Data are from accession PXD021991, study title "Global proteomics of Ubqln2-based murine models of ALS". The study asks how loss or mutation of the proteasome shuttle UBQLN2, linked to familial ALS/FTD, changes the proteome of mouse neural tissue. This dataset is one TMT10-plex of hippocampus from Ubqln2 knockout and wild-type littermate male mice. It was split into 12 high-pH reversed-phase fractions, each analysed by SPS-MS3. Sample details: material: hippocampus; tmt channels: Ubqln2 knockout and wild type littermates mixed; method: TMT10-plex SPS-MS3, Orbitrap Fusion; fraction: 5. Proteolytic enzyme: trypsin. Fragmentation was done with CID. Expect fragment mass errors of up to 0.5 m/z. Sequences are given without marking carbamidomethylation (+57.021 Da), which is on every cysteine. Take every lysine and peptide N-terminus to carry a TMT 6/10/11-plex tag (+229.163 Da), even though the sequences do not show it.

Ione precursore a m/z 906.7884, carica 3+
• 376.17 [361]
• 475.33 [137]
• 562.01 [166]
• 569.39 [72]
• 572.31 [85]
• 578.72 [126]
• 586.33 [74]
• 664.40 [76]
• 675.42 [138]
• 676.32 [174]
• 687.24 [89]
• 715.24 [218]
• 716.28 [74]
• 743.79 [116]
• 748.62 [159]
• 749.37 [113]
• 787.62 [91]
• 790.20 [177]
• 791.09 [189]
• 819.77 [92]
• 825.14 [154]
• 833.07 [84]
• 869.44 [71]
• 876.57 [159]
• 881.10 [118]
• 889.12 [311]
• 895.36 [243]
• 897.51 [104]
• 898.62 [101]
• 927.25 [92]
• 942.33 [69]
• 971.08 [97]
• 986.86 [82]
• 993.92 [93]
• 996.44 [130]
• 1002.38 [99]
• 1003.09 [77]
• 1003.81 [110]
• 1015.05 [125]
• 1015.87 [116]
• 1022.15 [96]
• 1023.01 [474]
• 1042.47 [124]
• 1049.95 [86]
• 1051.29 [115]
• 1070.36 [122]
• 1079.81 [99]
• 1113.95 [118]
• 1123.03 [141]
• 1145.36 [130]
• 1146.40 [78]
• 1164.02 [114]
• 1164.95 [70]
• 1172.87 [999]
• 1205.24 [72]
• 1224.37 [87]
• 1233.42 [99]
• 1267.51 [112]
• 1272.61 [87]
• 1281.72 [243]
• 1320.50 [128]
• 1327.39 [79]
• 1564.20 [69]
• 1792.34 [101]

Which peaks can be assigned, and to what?
376.17 (y1+); 475.33 (y2+); 675.42 (y4+); 790.20 (y5+); 927.25 (y6+); 1042.47 (y7+); 1327.39 (y10+); 664.40 (y10++); 743.79 (y12++); 825.14 (y13++); 889.12 (y14++); 1002.38 (y16++); 586.33 (b3+); 715.24 (b4+); 1070.36 (b7+); 1233.42 (b8+); 1320.50 (b9+); 1022.15 (b16++); 687.24 (b10-H2O++ or a4+); 716.28 (b4+ M+1)

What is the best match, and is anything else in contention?
DLQEPEEYSAGDLDHDLSVK
Confidence: 0.99

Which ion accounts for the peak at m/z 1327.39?
At m/z 1327.39: y10+, corresponding to the last 10 residues (GDLDHDLSVK), charge 1+.